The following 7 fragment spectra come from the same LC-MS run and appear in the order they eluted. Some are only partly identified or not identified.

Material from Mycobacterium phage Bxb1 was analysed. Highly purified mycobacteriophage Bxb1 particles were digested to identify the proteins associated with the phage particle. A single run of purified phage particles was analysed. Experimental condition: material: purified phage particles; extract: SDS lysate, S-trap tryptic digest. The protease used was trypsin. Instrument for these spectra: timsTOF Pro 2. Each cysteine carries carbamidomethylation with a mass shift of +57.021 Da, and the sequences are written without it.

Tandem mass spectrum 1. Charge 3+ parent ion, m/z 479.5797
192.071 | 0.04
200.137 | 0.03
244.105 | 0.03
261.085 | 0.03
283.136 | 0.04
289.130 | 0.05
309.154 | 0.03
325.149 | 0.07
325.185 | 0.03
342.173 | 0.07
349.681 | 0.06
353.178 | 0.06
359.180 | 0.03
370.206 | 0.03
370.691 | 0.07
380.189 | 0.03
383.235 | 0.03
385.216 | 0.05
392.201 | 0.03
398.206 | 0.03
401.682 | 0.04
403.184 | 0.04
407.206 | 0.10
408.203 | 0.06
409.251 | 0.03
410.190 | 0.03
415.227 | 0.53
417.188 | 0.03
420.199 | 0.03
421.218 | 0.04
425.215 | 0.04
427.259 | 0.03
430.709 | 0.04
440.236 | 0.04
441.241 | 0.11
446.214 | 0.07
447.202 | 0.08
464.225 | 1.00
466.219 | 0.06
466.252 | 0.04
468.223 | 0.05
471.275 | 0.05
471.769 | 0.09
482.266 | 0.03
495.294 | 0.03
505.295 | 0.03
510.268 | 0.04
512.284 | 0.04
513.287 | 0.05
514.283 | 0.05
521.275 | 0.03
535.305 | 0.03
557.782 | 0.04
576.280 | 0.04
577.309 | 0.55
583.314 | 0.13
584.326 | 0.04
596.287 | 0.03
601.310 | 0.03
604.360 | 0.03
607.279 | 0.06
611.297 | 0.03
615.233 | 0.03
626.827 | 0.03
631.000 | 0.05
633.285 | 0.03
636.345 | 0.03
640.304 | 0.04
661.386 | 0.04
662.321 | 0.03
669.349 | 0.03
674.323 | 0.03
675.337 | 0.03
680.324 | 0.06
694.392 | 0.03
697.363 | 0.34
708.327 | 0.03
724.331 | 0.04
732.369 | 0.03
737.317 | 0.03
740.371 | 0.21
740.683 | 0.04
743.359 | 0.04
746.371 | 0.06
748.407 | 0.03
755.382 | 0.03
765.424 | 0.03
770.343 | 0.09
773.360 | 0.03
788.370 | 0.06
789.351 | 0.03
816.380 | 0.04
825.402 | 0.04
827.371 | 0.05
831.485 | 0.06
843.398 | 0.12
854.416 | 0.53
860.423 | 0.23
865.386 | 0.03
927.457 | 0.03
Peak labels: 468.22 [b5], 283.14 [b3], 636.35 [y5], 535.31 [y4]
Call: ANPANYLGTMRTK (0.90)
Elemental formula: C61H101N19O19S; Intensity explained: 2%; Backbone bonds with an ion: 4 of 12

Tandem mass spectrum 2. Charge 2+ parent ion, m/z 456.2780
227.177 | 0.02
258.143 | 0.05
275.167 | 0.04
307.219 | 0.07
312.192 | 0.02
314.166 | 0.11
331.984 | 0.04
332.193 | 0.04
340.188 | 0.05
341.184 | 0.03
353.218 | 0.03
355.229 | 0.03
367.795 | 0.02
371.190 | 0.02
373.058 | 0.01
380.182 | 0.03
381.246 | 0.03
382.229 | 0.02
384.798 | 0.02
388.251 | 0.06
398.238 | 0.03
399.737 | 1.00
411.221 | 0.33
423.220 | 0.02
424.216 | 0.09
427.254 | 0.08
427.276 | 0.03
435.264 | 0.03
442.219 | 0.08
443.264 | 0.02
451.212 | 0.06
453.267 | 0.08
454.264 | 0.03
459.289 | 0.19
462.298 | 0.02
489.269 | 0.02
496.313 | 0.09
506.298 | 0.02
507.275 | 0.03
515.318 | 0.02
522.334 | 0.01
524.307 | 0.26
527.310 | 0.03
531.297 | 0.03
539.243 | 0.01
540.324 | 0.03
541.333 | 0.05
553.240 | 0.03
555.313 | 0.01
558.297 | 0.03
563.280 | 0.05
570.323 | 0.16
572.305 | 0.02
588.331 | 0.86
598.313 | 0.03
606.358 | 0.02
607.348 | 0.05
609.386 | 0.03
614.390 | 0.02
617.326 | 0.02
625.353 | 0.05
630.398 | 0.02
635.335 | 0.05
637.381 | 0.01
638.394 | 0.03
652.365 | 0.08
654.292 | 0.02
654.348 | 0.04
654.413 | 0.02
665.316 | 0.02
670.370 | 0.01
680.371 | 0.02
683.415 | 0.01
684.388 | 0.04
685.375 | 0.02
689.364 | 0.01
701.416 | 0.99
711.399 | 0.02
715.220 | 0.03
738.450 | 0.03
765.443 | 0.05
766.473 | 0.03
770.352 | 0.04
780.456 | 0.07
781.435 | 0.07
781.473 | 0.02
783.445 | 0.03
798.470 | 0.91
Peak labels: 399.74 [y7(2+)], 701.42 [y6], 798.47 [y7], 588.33 [y5], 411.22 [int(PLEA)], 524.31 [b5], 459.29 [y4], 570.32 [y5-H2O], 314.17 [int(LEA)], 496.31 [a5], 652.37 [int(PLEALQ)], 453.27 [b4], 427.25 [int(LEAL)], 780.46 [y7-H2O], 781.44 [y7-NH3], 388.25 [y3], 765.44 [b7], 258.14 [y2-NH3], 275.17 [y2], 684.39 [y6-NH3], 435.26 [b4-H2O], 506.30 [b5-H2O], 683.42 [y6-H2O], 637.38 [b6]
Call: LPLEALQK (0.99)
Elemental formula: C42H74N10O12; Intensity explained: 75%; Backbone bonds with an ion: 7 of 7

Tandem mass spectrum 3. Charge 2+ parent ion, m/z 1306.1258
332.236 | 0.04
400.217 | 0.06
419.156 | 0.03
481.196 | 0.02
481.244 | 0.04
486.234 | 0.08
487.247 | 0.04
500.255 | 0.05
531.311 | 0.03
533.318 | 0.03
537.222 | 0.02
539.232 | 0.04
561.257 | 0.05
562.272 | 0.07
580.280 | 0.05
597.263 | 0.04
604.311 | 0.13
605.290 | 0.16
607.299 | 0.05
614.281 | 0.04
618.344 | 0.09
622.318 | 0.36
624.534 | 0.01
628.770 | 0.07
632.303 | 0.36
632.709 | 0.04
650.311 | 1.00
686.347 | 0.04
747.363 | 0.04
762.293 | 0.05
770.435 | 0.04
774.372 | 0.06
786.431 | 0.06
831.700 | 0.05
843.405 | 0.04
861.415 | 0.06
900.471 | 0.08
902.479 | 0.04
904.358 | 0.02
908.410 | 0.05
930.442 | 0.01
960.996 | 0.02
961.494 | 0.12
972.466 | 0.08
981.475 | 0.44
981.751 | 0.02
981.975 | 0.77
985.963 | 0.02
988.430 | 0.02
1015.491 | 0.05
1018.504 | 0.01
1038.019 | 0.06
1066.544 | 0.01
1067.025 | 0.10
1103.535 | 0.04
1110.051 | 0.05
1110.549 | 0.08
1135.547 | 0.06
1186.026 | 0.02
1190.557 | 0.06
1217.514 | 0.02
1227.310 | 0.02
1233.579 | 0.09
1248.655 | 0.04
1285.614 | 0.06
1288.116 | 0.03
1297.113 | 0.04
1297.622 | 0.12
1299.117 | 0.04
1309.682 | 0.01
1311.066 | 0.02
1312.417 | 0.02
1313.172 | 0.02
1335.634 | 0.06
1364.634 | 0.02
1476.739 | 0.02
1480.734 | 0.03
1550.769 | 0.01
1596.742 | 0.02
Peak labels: 650.31 [b7], 981.98 [y19(2+)+i], 981.48 [y19(2+)], 622.32 [a7], 632.30 [b7-H2O], 1297.62 [precursor-NH3(2+)], 618.34 [y6], 900.47 [y9], 486.23 [int(PPQY)], 1110.55 [y22(2+)+i], 972.47 [b10], 1038.02 [y20(2+)], 786.43 [y8], 1135.55 [b11], 1335.63 [b13], 1110.05 [y22(2+)], 1015.49 [y10], 1297.11 [precursor-H2O(2+)], 686.35 [int(PPQYLS)], 747.36 [b8], 531.31 [y5], 1596.74 [b16], 537.22 [b6], 1476.74 [y15], 1066.54 [y21(2+)]
Call: AASYSGLPPQYLSSSSDNPASAEAIK (0.99)
Elemental formula: C113H175N29O42; Intensity explained: 63%; Backbone bonds with an ion: 13 of 25

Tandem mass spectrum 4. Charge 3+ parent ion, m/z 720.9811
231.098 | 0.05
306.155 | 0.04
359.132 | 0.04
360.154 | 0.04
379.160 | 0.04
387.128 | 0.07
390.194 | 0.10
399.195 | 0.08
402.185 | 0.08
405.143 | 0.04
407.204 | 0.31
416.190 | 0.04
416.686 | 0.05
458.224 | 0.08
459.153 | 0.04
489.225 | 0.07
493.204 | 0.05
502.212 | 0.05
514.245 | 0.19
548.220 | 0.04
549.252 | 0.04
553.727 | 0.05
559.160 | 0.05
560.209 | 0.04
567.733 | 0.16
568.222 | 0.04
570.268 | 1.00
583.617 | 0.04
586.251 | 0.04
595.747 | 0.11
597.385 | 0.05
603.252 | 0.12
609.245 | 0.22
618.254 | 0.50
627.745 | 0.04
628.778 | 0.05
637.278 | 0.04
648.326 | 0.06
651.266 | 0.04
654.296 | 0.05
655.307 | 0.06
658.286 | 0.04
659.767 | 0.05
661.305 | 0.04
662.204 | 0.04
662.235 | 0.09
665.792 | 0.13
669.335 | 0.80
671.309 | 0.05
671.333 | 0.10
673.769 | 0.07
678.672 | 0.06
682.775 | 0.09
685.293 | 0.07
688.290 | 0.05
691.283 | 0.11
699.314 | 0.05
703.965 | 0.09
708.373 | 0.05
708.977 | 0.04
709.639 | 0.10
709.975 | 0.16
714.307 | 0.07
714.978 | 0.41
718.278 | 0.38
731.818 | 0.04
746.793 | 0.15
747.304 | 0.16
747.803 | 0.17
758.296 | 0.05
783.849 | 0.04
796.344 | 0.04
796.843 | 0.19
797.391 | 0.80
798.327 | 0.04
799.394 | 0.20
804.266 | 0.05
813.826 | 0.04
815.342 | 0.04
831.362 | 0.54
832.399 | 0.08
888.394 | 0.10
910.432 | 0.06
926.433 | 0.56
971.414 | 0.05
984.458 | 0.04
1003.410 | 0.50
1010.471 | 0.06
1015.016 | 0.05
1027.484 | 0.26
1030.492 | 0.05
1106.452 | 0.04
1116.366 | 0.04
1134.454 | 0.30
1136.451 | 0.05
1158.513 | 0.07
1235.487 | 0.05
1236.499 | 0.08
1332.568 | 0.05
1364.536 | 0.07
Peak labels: 570.27 [y4], 669.34 [y5], 797.39 [y6], 926.43 [y7], 831.36 [b7], 1003.41 [b9], 618.25 [b11(2+)], 714.98 [precursor-H2O(3+)], 718.28 [b6], 407.20 [y3], 1134.45 [b10], 1027.48 [y8], 609.25 [b11-H2O(2+)], 514.25 [y8(2+)], 567.73 [b10(2+)], 746.79 [b13(2+)], 665.79 [y11(2+)], 603.25 [b5], 390.19 [y6-H2O(2+)], 888.39 [b8], 682.78 [b12(2+)], 399.20 [y6(2+)], 458.22 [int(TEQV)], 1236.50 [b11+i], 1158.51 [y9], 1364.54 [b12], 673.77 [b12-H2O(2+)], 1010.47 [y8-NH3], 1235.49 [b11], 493.20 [b9-H2O(2+)], 231.10 [int(TE)], 502.21 [b9(2+)], 416.19 [b7(2+)], 1106.45 [a10], 306.16 [y2], 796.34 [b14(2+)], 405.14 [int(GDMT)], 637.28 [y10(2+)]
Call: RAEMDDIGDMTEQVYTMR (0.99)
Elemental formula: C87H141N25O33S3; Intensity explained: 68%; Backbone bonds with an ion: 12 of 17

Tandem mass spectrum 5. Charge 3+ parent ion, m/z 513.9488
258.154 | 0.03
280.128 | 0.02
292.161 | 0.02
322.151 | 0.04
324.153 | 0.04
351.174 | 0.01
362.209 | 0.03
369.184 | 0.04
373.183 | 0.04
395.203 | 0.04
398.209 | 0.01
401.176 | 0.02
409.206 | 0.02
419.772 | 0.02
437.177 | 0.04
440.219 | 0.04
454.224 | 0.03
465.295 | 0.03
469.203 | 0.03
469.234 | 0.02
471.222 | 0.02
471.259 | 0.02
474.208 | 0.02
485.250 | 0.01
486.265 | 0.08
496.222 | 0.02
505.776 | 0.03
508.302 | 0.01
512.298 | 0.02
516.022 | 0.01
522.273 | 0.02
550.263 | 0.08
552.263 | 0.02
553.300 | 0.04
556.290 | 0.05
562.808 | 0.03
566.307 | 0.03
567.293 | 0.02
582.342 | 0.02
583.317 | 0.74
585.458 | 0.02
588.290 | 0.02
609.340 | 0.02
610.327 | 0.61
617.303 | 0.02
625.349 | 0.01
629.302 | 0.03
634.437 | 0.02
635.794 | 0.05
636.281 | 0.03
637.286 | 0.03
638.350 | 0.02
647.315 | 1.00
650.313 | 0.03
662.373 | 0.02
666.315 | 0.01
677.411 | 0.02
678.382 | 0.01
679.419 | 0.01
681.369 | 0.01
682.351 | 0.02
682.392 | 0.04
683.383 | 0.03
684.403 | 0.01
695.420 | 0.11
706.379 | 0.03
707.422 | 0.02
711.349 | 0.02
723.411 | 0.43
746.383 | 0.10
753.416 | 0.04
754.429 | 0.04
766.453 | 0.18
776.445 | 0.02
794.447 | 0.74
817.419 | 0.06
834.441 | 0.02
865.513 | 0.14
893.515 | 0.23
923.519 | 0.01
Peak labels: 647.32 [y5], 583.32 [y5-CH4SO], 794.45 [b8], 610.33 [b6], 723.41 [b7], 893.52 [b9], 766.45 [a8], 695.42 [a7], 746.38 [y6], 486.27 [y4-CH4SO], 550.26 [y4], 817.42 [y7], 437.18 [y3], 322.15 [y2], 369.18 [b3], 373.18 [y3-CH4SO], 753.42 [y7-CH4SO], 553.30 [b5], 440.22 [b4], 362.21 [b7(2+)], 706.38 [b7-NH3], 258.15 [y2-CH4SO], 629.30 [y5-H2O], 454.22 [int(PDAIG)], 923.52 [y9-CH4SO], 351.17 [b3-H2O]
Call: RPDAIGLAVPLDM(+15.99)R (0.99)
Elemental formula: C66H114N20O20S; Intensity explained: 79%; Backbone bonds with an ion: 10 of 13

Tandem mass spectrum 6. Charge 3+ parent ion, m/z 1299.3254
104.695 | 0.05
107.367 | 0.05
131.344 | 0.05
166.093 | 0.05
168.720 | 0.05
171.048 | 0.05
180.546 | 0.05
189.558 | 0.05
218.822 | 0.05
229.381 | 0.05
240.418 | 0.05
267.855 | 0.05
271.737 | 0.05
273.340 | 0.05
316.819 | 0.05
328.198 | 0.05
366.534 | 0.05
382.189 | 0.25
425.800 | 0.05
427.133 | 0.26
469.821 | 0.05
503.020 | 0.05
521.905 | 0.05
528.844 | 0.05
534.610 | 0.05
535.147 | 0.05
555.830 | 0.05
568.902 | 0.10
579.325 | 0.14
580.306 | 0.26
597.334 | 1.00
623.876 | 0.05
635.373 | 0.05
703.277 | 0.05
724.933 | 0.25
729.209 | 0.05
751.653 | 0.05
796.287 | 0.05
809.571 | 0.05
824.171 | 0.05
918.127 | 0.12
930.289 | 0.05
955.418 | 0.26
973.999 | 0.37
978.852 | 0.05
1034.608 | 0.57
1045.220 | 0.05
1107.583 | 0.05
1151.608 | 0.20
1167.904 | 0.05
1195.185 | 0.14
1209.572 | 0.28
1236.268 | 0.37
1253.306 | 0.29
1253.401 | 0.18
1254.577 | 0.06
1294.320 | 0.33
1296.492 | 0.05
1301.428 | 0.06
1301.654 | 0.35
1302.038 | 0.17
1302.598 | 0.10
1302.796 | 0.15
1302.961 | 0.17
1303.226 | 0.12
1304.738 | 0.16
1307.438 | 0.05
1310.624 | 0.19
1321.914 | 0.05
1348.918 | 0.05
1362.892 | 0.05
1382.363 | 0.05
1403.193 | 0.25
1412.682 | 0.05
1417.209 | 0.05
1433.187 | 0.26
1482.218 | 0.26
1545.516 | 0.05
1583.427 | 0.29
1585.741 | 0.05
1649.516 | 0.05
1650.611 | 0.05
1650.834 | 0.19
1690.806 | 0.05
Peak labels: 597.33 [b7], 1034.61 [b11], 974.00 [y18(2+)], 1301.65 [y25-H2O(2+)], 580.31 [b7-NH3], 1403.19 [y27(2+)], 1310.62 [y25(2+)], 579.33 [b7-H2O]
Call: AAGGLNLPQLVGNASGLEGDDLSIETATNVDGGRPYVVR (0.60); or something else (0.40)

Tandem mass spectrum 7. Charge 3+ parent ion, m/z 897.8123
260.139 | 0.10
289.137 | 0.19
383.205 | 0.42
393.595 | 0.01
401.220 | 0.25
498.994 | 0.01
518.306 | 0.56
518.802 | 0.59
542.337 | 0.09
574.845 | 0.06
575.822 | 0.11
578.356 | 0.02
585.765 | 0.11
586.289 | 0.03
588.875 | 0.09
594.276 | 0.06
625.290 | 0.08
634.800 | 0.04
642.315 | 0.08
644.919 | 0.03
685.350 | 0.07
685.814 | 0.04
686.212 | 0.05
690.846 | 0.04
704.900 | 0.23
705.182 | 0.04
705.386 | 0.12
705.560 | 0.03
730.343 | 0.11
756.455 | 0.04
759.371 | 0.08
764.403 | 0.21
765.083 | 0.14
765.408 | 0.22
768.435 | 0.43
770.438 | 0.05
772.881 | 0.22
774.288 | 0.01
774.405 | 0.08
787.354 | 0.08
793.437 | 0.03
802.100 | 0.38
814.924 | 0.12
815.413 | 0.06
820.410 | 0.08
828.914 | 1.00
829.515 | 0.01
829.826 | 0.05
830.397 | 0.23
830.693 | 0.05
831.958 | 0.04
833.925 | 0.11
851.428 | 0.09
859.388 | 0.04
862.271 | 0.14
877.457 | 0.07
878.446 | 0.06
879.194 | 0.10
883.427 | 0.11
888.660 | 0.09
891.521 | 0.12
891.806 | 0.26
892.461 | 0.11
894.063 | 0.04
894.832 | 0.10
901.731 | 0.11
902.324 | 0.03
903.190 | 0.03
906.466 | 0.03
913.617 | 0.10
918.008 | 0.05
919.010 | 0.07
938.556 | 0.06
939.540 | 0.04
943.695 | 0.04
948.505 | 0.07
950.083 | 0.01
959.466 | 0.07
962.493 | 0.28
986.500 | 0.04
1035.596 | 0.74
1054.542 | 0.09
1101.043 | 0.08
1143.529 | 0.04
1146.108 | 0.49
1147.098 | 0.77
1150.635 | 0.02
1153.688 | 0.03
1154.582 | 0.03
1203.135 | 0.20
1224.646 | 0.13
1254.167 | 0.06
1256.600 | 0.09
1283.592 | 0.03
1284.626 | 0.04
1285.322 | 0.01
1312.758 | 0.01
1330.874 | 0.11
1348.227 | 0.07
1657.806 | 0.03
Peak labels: 828.91 [b15(2+)], 1035.60 [y10], 518.31 [y10(2+)], 1146.11 [y22(2+)], 768.44 [y7], 383.21 [b3-H2O], 802.10 [y23(3+)], 962.49 [b18(2+)], 891.81 [precursor-H2O(3+)], 401.22 [b3], 704.90 [y13(2+)], 764.40 [y22(3+)], 1224.65 [b23(2+)], 260.14 [a2], 642.32 [b6], 820.41 [b15-NH3(2+)], 877.46 [b16(2+)], 938.56 [y9], 574.85 [y11(2+)], 690.85 [b13(2+)], 986.50 [b9], 1154.58 [b11]
Call: WTLPGSSEKPAEPYIPGLPWLGAPK (0.90)
Elemental formula: C129H191N29O34; Intensity explained: 46%; Backbone bonds with an ion: 12 of 24